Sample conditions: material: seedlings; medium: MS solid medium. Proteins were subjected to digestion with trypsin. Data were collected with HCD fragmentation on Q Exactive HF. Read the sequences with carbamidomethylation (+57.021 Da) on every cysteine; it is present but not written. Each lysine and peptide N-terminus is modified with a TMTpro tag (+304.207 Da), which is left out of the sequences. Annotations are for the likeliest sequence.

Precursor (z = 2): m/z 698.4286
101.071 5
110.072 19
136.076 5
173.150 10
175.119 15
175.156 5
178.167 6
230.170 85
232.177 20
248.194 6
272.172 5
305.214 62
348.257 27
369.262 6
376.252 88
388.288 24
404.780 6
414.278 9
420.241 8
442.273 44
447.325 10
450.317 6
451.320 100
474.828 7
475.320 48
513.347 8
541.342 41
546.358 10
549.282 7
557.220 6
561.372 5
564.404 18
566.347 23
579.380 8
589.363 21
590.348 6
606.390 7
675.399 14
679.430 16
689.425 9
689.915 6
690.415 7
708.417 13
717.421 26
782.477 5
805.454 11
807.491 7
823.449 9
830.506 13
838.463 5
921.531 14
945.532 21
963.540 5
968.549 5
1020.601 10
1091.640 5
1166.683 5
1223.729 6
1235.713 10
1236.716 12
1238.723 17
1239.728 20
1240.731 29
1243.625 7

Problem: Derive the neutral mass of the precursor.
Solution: Multiplying (m/z − 1.00728) by 2 gives a neutral mass of 1394.843 Da.

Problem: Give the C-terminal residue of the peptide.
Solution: Lysine, symbol K.

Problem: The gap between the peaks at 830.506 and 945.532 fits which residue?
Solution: Gap of 115.026 observed, consistent with residue mass 115.027 for aspartate (D).

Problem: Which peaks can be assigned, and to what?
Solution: 451.320 y1 | 376.252 b1 | 305.214 tag ion | 475.320 b2 | 348.257 a1 | 717.421 b4 | 566.347 y2 | 945.532 b6 | 589.363 b3 | 679.430 y3 | 921.531 y5 | 830.506 b5 | 447.325 a2 | 1020.601 y6 | 689.425 p-H2O++ | 807.491 y4 | 690.415 p-NH3++ isotope | 689.915 p-NH3++ | 561.372 a3 | 101.071 immonium Q

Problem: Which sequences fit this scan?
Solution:
  AVNQLDK, probability 99%

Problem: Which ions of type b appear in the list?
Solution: b1, b2, b3, b4, b5 and b6.